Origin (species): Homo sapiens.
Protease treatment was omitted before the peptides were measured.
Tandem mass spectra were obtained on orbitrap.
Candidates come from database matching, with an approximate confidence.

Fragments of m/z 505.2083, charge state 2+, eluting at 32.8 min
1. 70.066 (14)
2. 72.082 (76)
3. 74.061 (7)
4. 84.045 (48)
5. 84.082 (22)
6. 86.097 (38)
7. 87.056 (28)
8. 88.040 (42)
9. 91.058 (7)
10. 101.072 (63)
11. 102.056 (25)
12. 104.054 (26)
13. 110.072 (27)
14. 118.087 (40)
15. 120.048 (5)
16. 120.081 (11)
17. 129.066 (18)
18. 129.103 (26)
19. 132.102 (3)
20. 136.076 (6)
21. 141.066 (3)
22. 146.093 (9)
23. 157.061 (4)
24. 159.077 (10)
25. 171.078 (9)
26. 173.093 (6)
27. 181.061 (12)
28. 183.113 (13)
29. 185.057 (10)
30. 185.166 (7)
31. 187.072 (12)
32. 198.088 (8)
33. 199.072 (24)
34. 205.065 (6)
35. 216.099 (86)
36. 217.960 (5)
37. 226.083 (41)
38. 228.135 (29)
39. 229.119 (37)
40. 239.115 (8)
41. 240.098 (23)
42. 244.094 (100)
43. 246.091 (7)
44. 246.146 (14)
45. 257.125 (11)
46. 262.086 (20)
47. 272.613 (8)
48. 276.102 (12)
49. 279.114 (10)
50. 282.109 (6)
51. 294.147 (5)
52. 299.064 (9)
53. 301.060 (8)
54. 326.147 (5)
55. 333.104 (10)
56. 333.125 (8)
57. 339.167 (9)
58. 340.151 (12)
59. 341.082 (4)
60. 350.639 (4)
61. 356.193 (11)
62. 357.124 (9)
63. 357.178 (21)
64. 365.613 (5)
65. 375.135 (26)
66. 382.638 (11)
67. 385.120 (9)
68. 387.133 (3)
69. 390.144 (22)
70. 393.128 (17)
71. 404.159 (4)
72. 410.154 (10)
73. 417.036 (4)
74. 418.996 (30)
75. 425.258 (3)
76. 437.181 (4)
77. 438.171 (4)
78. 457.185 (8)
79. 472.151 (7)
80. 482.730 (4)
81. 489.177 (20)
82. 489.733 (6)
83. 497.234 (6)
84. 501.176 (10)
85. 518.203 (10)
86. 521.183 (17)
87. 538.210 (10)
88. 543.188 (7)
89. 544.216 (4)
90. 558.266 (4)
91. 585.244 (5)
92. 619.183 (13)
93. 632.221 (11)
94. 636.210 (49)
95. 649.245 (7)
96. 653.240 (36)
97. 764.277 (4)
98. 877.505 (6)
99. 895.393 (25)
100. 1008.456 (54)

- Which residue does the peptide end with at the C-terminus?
  Valine [V].

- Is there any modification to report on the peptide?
  Yes. What should be reported: oxidation on M6.

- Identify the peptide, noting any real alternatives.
  NEMGGM[+15.9949]QQV
Certainty: near certain, 99%

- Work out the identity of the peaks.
  b(2) (244.094); a(2) (216.099); immonium V (72.082); immonium Q (101.072); b(6) (636.210); immonium E-H2O (84.045); b(2)-H2O (226.083); y(1) (118.087); y(2)-NH3 (229.119); y(2)-H2O (228.135); a(1) (87.056); b(3) (375.135); immonium M (104.054); immonium E (102.056); int. GGM[+15.9949]Q (390.144); y(3)-NH3 (357.178); int. GGM[+15.9949] (262.086); b(5) (489.177); int. MGGM[+15.9949] (393.128); y(2) (246.146); b(6)-NH3 (619.183); y(3)-H2O (356.193); b(3)-H2O (357.124); int. GM[+15.9949]Q (333.125); int. MGG (246.091); b(5)-NH3 (472.151); b(7) (764.277); int. M[+15.9949]QQ (404.159)

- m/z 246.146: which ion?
  The peak at m/z 246.146 is the ion y(2), which here means the last 2 residues (QV), charge 1+.

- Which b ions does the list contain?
  b2, b3, b5, b6 and b7.

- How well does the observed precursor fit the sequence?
  Error in ppm: +1.6 (calculated m/z 505.2075).